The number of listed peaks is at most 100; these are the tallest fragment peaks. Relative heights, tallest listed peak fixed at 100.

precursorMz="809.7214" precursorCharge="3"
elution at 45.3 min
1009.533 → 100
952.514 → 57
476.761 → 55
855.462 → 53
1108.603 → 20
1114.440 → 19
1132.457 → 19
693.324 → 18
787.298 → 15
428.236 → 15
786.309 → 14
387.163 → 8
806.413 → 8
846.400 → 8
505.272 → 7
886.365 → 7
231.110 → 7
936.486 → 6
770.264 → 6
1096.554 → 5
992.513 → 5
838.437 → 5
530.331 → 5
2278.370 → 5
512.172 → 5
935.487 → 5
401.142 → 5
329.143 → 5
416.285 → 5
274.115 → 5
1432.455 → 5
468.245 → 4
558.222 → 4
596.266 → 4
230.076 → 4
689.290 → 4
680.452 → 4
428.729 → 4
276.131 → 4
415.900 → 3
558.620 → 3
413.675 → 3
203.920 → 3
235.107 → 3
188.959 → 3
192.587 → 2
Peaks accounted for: int(ND) = 230.08; b2 = 276.13; int(NDV) = 329.14; b3-NH3 = 387.16; int(NGND) = 401.14; y4 = 416.29; y8²⁺ = 428.24; y9-NH3²⁺ = 468.25; y9²⁺ = 476.76; y10²⁺ = 505.27; y5 = 530.33; b5-NH3 = 558.22; b6 = 689.29; b7-H2O = 786.31; b7-NH3 = 787.30; y8-NH3 = 838.44; y8 = 855.46; b8-NH3 = 886.37; y9-NH3 = 935.49; y9-NH3 isotope = 936.49; y9 = 952.51; y10-NH3 = 992.51; y10 = 1009.53; y11 = 1108.60; b10-H2O = 1114.44; b10 = 1132.46
Proposed sequence: QFQNGNDVNDWVGPPNNNGVIK via the M+1 peak (confidence 90%)
Modified residues: none
Elemental formula: C105H156N32O35
Matched intensity: 81%
Order taken from the database: Q1-F2, Q3-N6, D7-D10, P15-N17, G19-K22

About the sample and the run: The sample is from Homo sapiens. Conditions of this sample: material: urine; method: MStern blot, Q Exactive, 75 min gradient, DDA. Proteins were proteolysed with trypsin. Ions fragmented via HCD.